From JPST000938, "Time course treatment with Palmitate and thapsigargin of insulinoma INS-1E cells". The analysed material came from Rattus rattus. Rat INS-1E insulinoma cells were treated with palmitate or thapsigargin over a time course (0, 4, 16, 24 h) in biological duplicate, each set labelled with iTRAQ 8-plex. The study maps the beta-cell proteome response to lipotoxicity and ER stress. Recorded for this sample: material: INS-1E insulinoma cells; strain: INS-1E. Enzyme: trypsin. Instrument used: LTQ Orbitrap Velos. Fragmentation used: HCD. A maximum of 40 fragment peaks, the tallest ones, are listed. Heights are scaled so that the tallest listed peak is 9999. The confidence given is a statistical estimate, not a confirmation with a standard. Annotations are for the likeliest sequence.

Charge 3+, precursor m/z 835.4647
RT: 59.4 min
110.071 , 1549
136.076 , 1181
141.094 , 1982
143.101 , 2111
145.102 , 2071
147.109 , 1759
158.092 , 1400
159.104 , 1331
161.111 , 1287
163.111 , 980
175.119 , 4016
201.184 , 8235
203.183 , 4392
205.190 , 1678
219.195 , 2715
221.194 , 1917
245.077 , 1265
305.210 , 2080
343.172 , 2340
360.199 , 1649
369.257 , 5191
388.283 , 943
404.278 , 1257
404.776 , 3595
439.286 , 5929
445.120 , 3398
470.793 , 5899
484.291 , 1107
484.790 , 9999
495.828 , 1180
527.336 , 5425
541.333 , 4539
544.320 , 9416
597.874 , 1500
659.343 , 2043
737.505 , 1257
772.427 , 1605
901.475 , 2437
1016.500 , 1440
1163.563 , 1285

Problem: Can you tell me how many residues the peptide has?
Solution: Residues: 17.

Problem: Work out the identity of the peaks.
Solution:
158.092 y1-NH3
175.119 y1
245.077 internal DE
305.210 whole tag
343.172 y4-NH3
360.199 y4
369.257 b1++
404.776 b2++
484.790 b3++
541.333 b4++
544.320 y6
597.874 b5++
659.343 y7
737.505 b1
772.427 y8
901.475 y9
1016.500 y10
1163.563 y11

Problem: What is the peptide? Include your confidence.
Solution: (itraq8)-K(itraq8)AC(cam)LIFFDEIDAIGGAR [secure, 99%]